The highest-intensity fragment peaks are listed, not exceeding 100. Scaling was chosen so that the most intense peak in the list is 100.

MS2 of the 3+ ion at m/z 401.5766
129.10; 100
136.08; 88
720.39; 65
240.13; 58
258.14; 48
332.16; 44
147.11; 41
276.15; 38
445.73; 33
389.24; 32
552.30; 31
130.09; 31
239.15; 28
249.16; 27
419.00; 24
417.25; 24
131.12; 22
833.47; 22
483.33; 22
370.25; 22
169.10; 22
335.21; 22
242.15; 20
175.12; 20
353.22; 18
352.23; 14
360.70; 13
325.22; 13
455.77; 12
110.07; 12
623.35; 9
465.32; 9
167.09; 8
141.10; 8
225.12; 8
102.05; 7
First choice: LQKLPAYIEK
How sure: 99%
Elemental formula: C57H95N13O15; Monoisotopic mass: 1201.7071 Da; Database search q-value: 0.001; Precursor neutral mass: 1201.708 Da
Fragment matches: 102.05: immonium E; 129.10: y_1-18; 130.09: y_1-17; 136.08: immonium Y; 141.10: int. PA-28; 147.11: y_1; 169.10: int. PA; 225.12: b_2-17; 242.15: b_2; 258.14: y_2-18; 276.15: y_2; 332.16: int. PAY; 352.23: b_3-18; 353.22: b_3-17; 360.70: y_6^2; 370.25: b_3; 389.24: y_3; 417.25: y_7^2; 455.77: b_8-17^2; 465.32: b_4-18; 483.33: b_4; 552.30: y_4; 623.35: y_5; 720.39: y_6; 833.47: y_7

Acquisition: Organism(s): Phaeodactylum tricornutum CCAP 1055/1. Co-immunoprecipitation of Rubisco from the diatom Phaeodactylum tricornutum was used to identify Rubisco-interacting proteins that could scaffold the pyrenoid, leading to the linker protein PYCO1. Pull-downs with an anti-Rubisco large subunit antibody were done with or without prior in vivo crosslinking with DSP to capture transient interactions. Experimental condition: strain: CCAP 1055/1; material: cells, soluble lysate fraction; extract: anti-Rubisco co-immunoprecipitation; treatment: DSP crosslinking. The protease used was trypsin. Instrument: Q Exactive; fragmentation: HCD.